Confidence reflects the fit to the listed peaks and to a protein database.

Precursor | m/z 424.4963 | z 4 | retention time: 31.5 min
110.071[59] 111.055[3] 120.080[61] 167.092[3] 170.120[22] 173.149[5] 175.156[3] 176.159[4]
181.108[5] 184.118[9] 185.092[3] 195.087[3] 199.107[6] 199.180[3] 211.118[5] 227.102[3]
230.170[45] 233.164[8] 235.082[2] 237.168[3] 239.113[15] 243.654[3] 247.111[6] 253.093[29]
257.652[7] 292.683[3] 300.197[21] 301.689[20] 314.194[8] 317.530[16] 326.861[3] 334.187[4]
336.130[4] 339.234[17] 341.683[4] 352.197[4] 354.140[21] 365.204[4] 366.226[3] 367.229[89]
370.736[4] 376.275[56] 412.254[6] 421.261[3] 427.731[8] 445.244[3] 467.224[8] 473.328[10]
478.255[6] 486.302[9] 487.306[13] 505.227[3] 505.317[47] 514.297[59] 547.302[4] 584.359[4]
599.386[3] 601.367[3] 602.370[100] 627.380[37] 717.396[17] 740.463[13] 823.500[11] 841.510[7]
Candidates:
* (+229.16)-HFIITHDPEK(+229.16) (prob. 0.99)
Molecular formula: C73[13C]8H125N17[15N]2O20
Theoretical neutral mass: 1693.9557 Da
Precursor error: +0.2 ppm
Explained intensity: 86%
Bond coverage: 9 of 9
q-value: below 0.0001
Source protein: D-amino-acid oxidase (DAO, A0ABI8ACL7)
Taxon: Felis catus
Assigned peaks: 110.071 is immonium H, 120.080 is immonium F, 184.118 is b1^2, 199.107 is internal-PE-28, 211.118 is internal-TH-28, 227.102 is internal-PE, 230.170 is cleaved tag, 239.113 is internal-TH, 253.093 is internal-HD, 257.652 is b2^2, 292.683 is y3-18^2, 301.689 is y3^2, 314.194 is b3^2, 326.861 is b6^3, 334.187 is internal-ITH-18, 336.130 is internal-THD-18, 339.234 is a1, 352.197 is internal-ITH, 354.140 is internal-THD, 365.204 is b7^3, 367.229 is b1, 370.736 is b4^2, 376.275 is y1, 412.254 is b5-18^2, 421.261 is b5^2, 427.731 is y5^2, 467.224 is internal-ITHD, 478.255 is y6^2, 486.302 is a2, 487.306 is y2-18, 505.317 is y2, 514.297 is b2, 547.302 is b7^2, 584.359 is y3-18, 599.386 is a3, 602.370 is y3, 627.380 is b3, 717.396 is y4, 740.463 is b4, 823.500 is b5-18, 841.510 is b5

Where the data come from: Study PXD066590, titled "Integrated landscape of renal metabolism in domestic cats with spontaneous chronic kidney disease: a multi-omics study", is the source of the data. The sample was prepared from Felis catus. Sample conditions: material: kidney cortex. The sample was digested using trypsin. The instrument used was Orbitrap Fusion Lumos.